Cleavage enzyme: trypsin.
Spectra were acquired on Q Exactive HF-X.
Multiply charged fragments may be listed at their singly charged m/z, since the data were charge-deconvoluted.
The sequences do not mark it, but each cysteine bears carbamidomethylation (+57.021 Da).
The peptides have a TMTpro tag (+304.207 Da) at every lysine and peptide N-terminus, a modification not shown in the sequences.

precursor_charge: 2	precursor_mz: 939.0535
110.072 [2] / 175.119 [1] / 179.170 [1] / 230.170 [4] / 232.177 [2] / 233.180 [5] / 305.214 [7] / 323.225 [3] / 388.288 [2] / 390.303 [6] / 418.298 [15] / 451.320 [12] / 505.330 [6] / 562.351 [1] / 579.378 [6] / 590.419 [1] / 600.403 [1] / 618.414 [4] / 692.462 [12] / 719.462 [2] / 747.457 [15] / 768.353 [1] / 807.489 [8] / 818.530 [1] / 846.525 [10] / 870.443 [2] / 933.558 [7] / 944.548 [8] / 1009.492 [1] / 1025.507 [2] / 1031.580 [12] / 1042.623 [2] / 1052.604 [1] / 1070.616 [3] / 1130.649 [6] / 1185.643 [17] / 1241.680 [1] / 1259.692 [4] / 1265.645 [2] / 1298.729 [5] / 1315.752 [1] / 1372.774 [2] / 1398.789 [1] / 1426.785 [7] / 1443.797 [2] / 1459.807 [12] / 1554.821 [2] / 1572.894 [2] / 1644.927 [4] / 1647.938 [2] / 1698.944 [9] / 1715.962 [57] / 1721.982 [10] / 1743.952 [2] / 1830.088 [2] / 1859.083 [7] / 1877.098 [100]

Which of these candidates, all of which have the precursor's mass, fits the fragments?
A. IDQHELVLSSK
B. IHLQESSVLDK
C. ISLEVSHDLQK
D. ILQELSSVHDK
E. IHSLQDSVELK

The peptide is ISLEVSHDLQK (C). Counting the matched b and y ions gives 4 for A, 4 for B, 20 for C, 4 for D and 4 for E.

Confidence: 0.99
Matched peaks: imm H (110.07), tag ion (305.21), a1 (390.30), b1 (418.30), y1 (451.32), b2 (505.33), y2-NH3 (562.35), y2 (579.38), a3 (590.42), b3-H2O (600.40), b3 (618.41), y3 (692.46), a4 (719.46), b4 (747.46), y4 (807.49), a5 (818.53), b5 (846.53), b6 (933.56), y5 (944.55), y6 (1031.58), a7 (1042.62), b7-H2O (1052.60), b7 (1070.62), y7 (1130.65), b8 (1185.64), y8-H2O (1241.68), y8 (1259.69), b9 (1298.73), y9 (1372.77), a10 (1398.79), b10 (1426.79), y10 (1459.81), p (1877.10)